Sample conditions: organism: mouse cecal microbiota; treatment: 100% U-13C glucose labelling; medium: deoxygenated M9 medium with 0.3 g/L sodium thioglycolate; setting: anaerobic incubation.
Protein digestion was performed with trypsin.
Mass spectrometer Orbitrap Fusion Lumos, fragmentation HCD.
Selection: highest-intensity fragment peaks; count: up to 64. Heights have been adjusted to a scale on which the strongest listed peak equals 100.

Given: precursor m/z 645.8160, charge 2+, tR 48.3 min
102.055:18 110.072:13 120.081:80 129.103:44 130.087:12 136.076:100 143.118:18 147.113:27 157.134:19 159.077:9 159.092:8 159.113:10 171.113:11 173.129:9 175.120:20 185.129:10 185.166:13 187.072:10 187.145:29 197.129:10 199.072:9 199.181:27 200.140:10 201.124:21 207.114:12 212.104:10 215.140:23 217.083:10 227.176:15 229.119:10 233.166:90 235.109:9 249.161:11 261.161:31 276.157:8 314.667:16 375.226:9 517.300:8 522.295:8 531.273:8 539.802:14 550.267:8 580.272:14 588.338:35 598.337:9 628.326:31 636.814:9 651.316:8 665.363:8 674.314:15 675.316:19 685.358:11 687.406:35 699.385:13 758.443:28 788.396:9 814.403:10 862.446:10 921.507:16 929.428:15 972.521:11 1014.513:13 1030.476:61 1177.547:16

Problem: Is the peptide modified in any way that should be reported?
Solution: None to report.

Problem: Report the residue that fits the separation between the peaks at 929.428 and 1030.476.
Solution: Spacing 101.048 -> threonine (T), residue mass 101.048.

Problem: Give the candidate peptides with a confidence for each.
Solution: IFTDEYFVEK (confident, 99%)

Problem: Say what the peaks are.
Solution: 136.076 Imm-Y | 233.166 a2 | 120.081 Imm-F | 1030.476 y8 | 129.103 y1-H2O | 261.161 b2 | 147.113 y1 | 201.124 int(VE-CO) | 102.055 Imm-E | 1177.547 y9 | 929.428 y7 | 580.272 y9-H2O 2+ | 130.087 y1-NH3 | 685.358 y5 | 814.403 y6 | 229.119 int(VE) | 217.083 int(TD) | 636.814 prec-H2O 2+ | 199.072 int(TD-H2O) | 375.226 y3 | 522.295 y4 | 276.157 y2

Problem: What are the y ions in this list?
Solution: y1, y2, y3, y4, y5, y6, y7, y8 and y9.